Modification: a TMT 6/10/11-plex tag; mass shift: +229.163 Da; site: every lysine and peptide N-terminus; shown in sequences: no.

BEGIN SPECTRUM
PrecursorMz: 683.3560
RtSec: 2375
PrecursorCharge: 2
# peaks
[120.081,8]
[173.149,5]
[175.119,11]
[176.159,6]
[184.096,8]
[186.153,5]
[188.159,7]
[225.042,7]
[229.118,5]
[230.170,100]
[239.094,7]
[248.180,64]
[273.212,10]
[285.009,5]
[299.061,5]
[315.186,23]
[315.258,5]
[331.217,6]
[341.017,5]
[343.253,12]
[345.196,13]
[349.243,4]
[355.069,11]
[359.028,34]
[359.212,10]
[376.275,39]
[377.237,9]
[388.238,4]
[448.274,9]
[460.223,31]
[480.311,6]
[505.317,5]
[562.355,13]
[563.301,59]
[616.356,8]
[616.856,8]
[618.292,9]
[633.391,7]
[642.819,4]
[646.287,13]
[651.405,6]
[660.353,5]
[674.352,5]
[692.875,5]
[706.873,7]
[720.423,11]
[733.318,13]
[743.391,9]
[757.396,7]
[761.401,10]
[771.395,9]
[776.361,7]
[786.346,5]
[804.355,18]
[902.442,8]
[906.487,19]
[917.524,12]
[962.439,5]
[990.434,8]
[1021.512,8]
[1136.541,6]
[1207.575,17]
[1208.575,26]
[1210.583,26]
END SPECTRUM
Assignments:
376.275: y(1) +K
562.355: y(2) +W
633.391: y(3) +A
720.423: y(4) +S
906.487: y(6) +GE
1021.512: y(7) +D
345.196: b(1) +D
460.223: b(2) +D
646.287: b(4) +GE
733.318: b(5) +S
804.355: b(6) +A
990.434: b(7) +W
786.346: b(6)-H2O
618.292: a(4)
776.361: a(6)
962.439: a(7)
674.352: parent-H2O++
230.170: cleaved tag
Leading candidate: DDGESAWK
Reliability: 99%
Elemental formula: C54[13C]8H94N12[15N]2O20 | Calculated monoisotopic mass: 1364.6978 Da | Precursor mass error: -0.3 ppm | Share of listed intensity explained: 38% | Cleavages seen: 6 of 7 | Protein match: Synaptosomal-associated protein (Snap24, Q9VH76) | Taxon: Drosophila melanogaster | Precursor neutral mass: 1364.697 Da | Order not fixed by the main ion series: G3-E4

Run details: Material from Drosophila melanogaster was analysed. Sample details: run type: fraction series; strain: w1118; material: thorax (skeletal muscle), male; mixed conditions: age 1 week and 8 weeks; fraction: 1. Peptides were generated by digestion with trypsin. Mass spectrometer: Orbitrap Fusion. Fragmentation method: HCD.